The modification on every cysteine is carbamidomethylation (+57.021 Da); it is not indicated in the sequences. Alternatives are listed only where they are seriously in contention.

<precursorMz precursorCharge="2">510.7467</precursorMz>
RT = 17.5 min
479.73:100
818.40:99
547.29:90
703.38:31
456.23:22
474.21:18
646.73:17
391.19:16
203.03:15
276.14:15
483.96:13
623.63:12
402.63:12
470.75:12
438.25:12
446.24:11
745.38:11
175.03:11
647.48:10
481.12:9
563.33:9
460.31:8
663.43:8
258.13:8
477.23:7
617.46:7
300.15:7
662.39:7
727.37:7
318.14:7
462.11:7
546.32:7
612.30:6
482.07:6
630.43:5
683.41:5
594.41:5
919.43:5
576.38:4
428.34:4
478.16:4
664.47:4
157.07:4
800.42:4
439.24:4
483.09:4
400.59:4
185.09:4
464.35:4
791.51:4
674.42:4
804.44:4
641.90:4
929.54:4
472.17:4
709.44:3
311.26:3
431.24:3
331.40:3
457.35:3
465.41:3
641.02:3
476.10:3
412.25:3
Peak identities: 175.03 is a2 | 185.09 is b2-H2O | 203.03 is b2 | 258.13 is y2-H2O | 276.14 is y2 | 300.15 is b3-H2O | 318.14 is b3 | 391.19 is y3 | 446.24 is a5 | 456.23 is b5-H2O | 457.35 is b5-H2O iso1 | 460.31 is y9++ | 472.17 is y4-H2O | 474.21 is b5 | 547.29 is y5 | 612.30 is b7-H2O | 630.43 is b7 | 703.38 is y7 | 727.37 is b8-H2O | 745.38 is b8 | 800.42 is y8-H2O | 818.40 is y8 | 919.43 is y9
Shortlist:
  TTDGVGVDEK, near certain, 99%
Modified residues: none
Formula: C41H69N11O19
Calculated monoisotopic mass: 1019.4771 Da
Mass error: +1.7 ppm
Intensity explained: 54%
Bonds covered: 6 of 9
Precursor neutral mass: 1019.479 Da
Residues whose order the peaks leave open: G4-V5, G6-V7, E9-K10

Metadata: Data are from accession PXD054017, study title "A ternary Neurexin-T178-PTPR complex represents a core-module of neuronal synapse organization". The study covers Mus musculus and Rattus norvegicus. Experimental condition: material: brain membrane fraction; treatment: affinity purification with anti-NRX1-3; method: Orbitrap Elite, CID top10. Cleaved with trypsin. The fragments were produced by CID. Low-resolution MS/MS; allow 0.5 m/z on fragment masses.